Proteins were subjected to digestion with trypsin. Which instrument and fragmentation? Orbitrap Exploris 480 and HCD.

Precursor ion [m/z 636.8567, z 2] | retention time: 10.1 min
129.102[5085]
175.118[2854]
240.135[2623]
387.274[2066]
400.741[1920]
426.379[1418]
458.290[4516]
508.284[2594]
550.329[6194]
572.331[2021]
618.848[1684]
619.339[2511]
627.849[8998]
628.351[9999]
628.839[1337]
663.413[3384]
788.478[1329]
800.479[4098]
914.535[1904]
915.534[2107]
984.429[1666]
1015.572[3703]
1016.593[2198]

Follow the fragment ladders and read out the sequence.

The precursor appears at m/z 636.8567 with charge 2+; its neutral mass is 1271.699 Da.

From the C-terminus, the y series, with water plus one proton (19.018) as its origin:
y1 175.118: +156.100 = R
y3 387.274: +212.156 = a mass that would fit L/I + V
y4 550.329: +163.055 = Y
y5 663.413: +113.084 = L/I
y6 800.479: +137.066 = H
y7 914.535: +114.056 = N
y8 1015.572: +101.037 = T
Subtract the last y ion from the whole peptide (MH+): 257.13 = a mass that would fit A + W, or E + K, or R + T

Result: [257.13 Da]TNHLY[212.156 Da]R, incomplete where a mass is shown. Leu and Ile weigh the same, so both are written L.

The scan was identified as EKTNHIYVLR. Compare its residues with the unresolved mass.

257.13 Da is EK, whose residues add up to 257.138.
212.156 Da is VL, whose residues add up to 212.152.
The whole peptide comes to 1271.699 Da, against 1271.699 measured.

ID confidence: high
Assignments: 175.12 -> y1 +R, 387.27 -> y3 +VL, 550.33 -> y4 +Y, 663.41 -> y5 +I, 800.48 -> y6 +H, 400.74 -> y6 2+, 914.54 -> y7 +N, 1015.57 -> y8 +T, 508.28 -> y8 2+, 572.33 -> y9 2+ +K, 240.14 -> b2-H2O, 627.85 -> p-H2O 2+, 628.35 -> p-NH3 2+, 915.53 -> y7 isotope